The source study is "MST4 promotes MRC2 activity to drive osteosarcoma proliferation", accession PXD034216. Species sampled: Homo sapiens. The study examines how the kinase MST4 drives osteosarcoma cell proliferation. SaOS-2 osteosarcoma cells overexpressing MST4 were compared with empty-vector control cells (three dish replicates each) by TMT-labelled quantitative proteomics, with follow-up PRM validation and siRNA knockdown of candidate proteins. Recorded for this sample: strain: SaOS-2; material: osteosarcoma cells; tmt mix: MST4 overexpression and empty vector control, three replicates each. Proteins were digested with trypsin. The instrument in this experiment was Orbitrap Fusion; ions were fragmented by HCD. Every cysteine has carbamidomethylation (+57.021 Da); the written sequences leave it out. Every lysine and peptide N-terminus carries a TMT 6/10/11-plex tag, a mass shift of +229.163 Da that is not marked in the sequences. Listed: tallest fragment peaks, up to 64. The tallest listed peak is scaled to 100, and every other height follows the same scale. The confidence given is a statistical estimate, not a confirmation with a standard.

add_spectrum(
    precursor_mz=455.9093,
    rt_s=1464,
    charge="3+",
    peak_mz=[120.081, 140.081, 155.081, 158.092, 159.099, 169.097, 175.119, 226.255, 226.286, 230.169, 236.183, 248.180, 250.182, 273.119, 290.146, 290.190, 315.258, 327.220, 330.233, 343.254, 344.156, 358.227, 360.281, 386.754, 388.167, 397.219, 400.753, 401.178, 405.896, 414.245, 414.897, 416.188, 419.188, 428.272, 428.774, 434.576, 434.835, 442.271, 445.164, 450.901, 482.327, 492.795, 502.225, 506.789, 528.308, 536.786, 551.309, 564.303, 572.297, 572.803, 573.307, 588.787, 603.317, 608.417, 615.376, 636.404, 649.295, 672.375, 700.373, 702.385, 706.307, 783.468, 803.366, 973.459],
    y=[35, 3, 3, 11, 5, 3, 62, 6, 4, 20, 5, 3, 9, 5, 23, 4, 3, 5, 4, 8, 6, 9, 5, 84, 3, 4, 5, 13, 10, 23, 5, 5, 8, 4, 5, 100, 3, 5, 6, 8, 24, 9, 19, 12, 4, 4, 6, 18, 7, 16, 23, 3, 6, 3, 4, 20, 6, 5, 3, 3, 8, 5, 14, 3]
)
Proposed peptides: {"LRPGFM(ox)EDR": "almost certain"}
Modifications: oxidation on M6
Theoretical neutral mass: 1364.7074 Da
Bond coverage: 7 of 8
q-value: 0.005
Organism: Homo sapiens
Measured neutral mass: 1364.706 Da
Interpreted peaks: y1 (175.119) | y2 (290.146) | y3 (419.188) | b1 (343.254) | b2++ (250.182) | b4++ (327.220) | b5++ (400.753) | y1-NH3 (158.092) | y2-NH3 (273.119) | y3-H2O (401.178) | y4-CH4SO (502.225) | y5-CH4SO (649.295) | y7-CH4SO (803.366) | b2-NH3 (482.327) | b3-NH3++ (290.190) | b4-NH3 (636.404) | b5-NH3 (783.468) | a1 (315.258) | prec-CH4SO+++ (434.576) | imm. F (120.081) | cleaved tag (230.169)